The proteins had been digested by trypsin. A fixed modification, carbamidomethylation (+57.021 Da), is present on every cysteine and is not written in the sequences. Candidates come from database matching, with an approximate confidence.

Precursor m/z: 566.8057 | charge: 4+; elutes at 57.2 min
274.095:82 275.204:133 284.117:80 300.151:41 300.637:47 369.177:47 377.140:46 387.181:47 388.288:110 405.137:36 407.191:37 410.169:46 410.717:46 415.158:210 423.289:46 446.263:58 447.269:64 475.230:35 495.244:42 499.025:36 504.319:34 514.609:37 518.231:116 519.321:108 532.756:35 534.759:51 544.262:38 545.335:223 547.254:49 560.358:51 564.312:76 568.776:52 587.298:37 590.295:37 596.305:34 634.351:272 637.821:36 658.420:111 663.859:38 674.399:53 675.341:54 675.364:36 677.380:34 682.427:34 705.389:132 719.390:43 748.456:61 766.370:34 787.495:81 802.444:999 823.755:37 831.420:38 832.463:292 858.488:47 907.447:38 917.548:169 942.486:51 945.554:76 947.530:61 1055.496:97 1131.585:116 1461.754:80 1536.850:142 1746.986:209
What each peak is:
m/z 275.20: y(2)
m/z 388.29: y(3)
m/z 519.32: y(4)
m/z 634.35: y(5)
m/z 705.39: y(6)
m/z 802.44: y(7)
m/z 719.39: y(14)^2
m/z 1536.85: y(15)
m/z 1746.99: y(17)
m/z 387.18: b(4)
m/z 518.23: b(5)
m/z 596.31: b(12)^2
m/z 675.34: b(14)^2
m/z 369.18: b(4)-H2O
m/z 587.30: b(12)-H2O^2
m/z 637.82: b(13)-H2O^2
m/z 405.14: int. TGDM
m/z 415.16: int. PADM
m/z 423.29: int. PLVL
Match: LTGDMPLVLHGGTGIPADMIKK - confident, 99%
Modified residues: none
Mass error: -5.8 ppm
Explained intensity: 49%
Bonds covered: 12 of 21
Measured neutral mass: 2263.194 Da